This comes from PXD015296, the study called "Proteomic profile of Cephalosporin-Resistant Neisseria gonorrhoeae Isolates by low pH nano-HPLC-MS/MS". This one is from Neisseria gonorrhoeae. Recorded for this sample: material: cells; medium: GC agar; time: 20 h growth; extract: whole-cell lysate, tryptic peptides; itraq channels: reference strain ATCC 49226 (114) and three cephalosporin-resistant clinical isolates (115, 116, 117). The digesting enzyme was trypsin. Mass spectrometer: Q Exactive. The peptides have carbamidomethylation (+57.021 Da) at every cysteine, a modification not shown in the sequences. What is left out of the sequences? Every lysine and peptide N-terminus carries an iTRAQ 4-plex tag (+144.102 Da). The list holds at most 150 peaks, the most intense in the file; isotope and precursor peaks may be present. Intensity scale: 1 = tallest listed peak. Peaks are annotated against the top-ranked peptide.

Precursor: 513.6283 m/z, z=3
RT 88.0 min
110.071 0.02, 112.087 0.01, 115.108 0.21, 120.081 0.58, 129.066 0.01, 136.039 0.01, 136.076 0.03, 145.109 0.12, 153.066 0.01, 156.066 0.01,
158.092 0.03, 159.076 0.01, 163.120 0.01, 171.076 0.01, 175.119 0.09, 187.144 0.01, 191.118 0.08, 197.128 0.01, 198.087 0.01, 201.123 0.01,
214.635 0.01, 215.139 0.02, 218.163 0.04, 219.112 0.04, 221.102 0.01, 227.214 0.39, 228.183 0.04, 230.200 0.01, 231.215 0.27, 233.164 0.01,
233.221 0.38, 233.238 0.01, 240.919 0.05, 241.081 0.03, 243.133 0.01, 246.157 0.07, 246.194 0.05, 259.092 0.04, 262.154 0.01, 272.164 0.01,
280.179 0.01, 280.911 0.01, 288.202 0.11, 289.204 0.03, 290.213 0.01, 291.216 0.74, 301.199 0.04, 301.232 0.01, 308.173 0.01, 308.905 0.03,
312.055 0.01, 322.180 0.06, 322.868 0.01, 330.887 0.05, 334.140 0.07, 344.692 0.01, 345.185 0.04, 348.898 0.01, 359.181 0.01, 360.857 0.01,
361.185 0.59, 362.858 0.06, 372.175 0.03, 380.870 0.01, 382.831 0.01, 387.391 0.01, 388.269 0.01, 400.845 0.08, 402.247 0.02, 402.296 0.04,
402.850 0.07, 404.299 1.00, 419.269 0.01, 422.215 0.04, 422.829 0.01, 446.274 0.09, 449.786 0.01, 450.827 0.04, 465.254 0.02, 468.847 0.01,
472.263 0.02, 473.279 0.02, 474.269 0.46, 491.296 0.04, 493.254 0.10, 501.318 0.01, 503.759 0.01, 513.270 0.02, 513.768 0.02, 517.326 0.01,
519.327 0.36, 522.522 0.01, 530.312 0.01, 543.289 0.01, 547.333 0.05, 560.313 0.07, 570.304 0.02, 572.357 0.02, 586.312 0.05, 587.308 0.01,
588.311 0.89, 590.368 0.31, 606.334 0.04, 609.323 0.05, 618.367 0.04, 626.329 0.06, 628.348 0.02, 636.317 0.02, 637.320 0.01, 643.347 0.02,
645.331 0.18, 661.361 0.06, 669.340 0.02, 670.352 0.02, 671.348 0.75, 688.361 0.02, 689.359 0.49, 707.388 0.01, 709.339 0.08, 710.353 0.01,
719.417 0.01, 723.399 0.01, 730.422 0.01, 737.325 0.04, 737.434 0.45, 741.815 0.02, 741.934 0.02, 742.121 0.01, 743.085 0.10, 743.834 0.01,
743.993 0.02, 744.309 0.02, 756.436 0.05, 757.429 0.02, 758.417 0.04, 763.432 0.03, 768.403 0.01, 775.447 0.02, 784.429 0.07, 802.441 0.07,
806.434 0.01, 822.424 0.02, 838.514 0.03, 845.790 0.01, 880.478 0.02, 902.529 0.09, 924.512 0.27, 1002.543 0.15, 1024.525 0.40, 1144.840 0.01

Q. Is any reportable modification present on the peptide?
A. Yes. Modification list: deamidation on N9.

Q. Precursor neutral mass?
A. The neutral mass is 1537.863 Da, from (m/z − 1.00728) × 3.

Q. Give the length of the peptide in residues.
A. The peptide is 11 residues long.

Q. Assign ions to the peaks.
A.
291.216	y1 +K
404.299	y2 +L
519.327	y3 +N[Deamidated]
590.368	y4 +A
737.434	y5 +F
246.157	b1 +T
361.185	b2 +D
474.269	b3 +L
588.311	b4 +N
689.359	b5 +T
802.441	b6 +L
501.318	y3-H2O
572.357	y4-H2O
570.304	b4-H2O
671.348	b5-H2O
784.429	b6-H2O
1002.543	b8-H2O
218.163	a1
446.274	a3
560.313	a4
661.361	a5
187.144	internal TL-CO
191.118	internal FA-CO
197.128	internal TL-H2O
215.139	internal TL
219.112	internal FA
334.140	internal FAN[Deamidated]
120.081	imm(F)
145.109	whole tag
115.108	reporter

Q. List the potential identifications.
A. TDLNTLFAN[Deamidated]LK (prob. 99%)